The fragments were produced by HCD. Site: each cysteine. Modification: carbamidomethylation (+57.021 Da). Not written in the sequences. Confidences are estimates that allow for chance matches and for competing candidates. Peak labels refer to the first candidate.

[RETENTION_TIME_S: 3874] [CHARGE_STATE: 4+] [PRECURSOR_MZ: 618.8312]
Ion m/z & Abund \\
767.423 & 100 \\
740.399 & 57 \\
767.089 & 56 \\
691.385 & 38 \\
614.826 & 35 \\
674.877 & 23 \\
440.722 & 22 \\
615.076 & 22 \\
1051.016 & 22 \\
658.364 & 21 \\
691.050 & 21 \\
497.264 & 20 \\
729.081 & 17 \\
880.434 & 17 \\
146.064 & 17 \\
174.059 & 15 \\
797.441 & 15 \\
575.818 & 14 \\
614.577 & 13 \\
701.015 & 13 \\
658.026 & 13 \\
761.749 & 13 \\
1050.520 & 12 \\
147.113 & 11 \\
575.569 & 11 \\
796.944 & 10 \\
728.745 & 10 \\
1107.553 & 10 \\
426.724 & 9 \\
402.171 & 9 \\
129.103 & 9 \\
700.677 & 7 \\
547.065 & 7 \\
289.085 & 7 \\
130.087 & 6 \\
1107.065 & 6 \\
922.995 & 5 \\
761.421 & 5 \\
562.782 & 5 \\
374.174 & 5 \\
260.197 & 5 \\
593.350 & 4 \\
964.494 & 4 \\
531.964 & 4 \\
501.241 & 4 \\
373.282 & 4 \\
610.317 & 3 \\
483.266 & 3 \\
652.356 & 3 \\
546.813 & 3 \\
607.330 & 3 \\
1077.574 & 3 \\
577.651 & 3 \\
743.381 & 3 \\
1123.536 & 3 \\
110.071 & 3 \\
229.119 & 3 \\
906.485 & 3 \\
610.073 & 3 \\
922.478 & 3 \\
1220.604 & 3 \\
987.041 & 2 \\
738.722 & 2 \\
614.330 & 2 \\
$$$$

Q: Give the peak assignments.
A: imm(H) 110.07; y1-H2O 129.10; y1-NH3 130.09; a1 146.06; y1 147.11; b1 174.06; int. DL 229.12; y2 260.20; b2 289.09; y3 373.28; a3 374.17; b3 402.17; b7(2+) 440.72; b8(2+) 497.26; b4 501.24; y18(4+) 546.81; y18(4+)+i 547.07; b9(2+) 562.78; y19(4+) 575.57; y19(4+)+i 575.82; y10(2+) 593.35; prec-H2O(4+) 614.33; prec-NH3(4+) 614.58; prec-NH3(4+)+i 614.83; prec-NH3(4+)+2i 615.08; y16(3+) 658.03; y16(3+)+i 658.36; y11(2+) 674.88; y17(3+) 691.05; y17(3+)+i 691.39; b17(3+) 700.68; b17(3+)+i 701.02; y18(3+) 728.75; y18(3+)+i 729.08; y12(2+) 740.40; b6 743.38; y19(3+) 767.09; y19(3+)+i 767.42; y13(2+) 796.94; y13(2+)+i 797.44; b7 880.43; y15(2+) 922.48; b17(2+) 1050.52; b17(2+)+i 1051.02; b18(2+) 1107.07

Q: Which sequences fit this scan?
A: (ac)-MDLVKNHLMYAVREEVEILK (prob. 0.99)